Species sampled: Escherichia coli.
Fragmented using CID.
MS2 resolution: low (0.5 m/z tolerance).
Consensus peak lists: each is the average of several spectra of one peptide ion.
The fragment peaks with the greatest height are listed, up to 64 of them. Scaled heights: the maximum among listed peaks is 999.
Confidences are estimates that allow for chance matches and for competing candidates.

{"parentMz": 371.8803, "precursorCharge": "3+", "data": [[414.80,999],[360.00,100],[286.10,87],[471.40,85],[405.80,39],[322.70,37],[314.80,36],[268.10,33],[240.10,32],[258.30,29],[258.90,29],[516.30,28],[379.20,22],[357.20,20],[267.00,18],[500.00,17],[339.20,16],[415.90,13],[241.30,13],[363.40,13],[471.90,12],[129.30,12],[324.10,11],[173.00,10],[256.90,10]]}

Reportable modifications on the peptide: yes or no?
No modification to report.

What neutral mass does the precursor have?
1112.619 Da; that is (m/z − 1.00728) times 3.

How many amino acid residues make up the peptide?
11 residues in total.

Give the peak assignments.
516.30 y5 | 258.90 y5^2 | 322.70 y6^2 +K | 379.20 y7^2 +I | 414.80 y8^2 +A | 471.40 y9^2 +I | 286.10 b3 +DGI | 405.80 y8-H2O^2 | 268.10 b3-H2O

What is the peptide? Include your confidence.
DGIAIKPTGNK
Reliability: firm, 99%

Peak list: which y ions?
y5, y6, y7, y8 and y9.

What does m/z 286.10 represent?
m/z 286.10 is due to b3, that is, the first 3 residues (DGI), charge 1+.